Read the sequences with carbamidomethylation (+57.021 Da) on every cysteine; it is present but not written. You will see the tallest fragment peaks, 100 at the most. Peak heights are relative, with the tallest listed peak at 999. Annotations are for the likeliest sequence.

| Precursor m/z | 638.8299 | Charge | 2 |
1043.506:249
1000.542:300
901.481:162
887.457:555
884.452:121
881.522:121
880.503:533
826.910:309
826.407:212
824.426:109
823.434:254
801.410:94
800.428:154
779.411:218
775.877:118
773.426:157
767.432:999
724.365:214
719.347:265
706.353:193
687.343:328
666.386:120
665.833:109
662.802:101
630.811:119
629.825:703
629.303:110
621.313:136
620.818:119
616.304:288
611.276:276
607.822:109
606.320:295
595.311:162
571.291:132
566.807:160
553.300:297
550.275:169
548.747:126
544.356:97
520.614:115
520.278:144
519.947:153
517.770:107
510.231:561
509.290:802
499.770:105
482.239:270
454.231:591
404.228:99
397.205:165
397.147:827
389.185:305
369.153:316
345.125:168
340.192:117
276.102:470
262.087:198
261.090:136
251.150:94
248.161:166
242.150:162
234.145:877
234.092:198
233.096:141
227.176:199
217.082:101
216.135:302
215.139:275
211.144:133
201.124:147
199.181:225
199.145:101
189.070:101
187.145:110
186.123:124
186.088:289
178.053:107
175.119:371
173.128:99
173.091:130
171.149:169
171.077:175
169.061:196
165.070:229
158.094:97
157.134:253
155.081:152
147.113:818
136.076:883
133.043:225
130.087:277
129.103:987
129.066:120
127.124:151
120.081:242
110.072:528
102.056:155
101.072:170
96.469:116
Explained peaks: 147.113 y1 +K, 234.145 y2 +S, 397.205 y3 +Y, 454.231 y4 +G, 553.300 y5 +V, 666.386 y6 +L, 767.432 y7 +T, 880.503 y8 +I, 509.290 y9^2 +H, 566.807 y10^2 +D, 595.311 y11^2 +G, 397.147 b4, 510.231 b5 +I, 611.276 b6 +T, 724.365 b7 +L, 823.434 b8 +V, 1043.506 b10 +GY, 129.103 y1-18, 130.087 y1-17, 216.135 y2-18, 1000.542 y9-17, 706.353 b7-18, 369.153 a4, 482.239 a5, 629.825 p-18^2, 187.145 int(IT-28), 215.139 int(IT), 251.150 int(HI), 110.072 Imm-H, 136.076 Imm-Y
Call: SGDHITLVGYSK - very high
Molecular formula: C56H89N15O19; Calculated monoisotopic mass: 1275.6459 Da; Precursor error: -0.5 ppm; Backbone bonds with an ion: 11 of 11; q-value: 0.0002; Protein match: Pyruvate dehydrogenase E1 component subunit beta (WBGene00095747, A0A2A6BVV0); Location: 226-237; Protein's organism: Pristionchus pacificus; Precursor neutral mass: 1275.645 Da; Residues the ladder does not order: none

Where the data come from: Organisms in this study: Caenorhabditis briggsae and Pristionchus pacificus. Sample conditions: material: whole animals (gravid adults); genotype: wild type; treatment: IgG control (rabbit IgG); time: adult; extract: immunoprecipitation. Digestion of the proteins employed trypsin. Precursors were fragmented using HCD; instrument: Q Exactive Plus.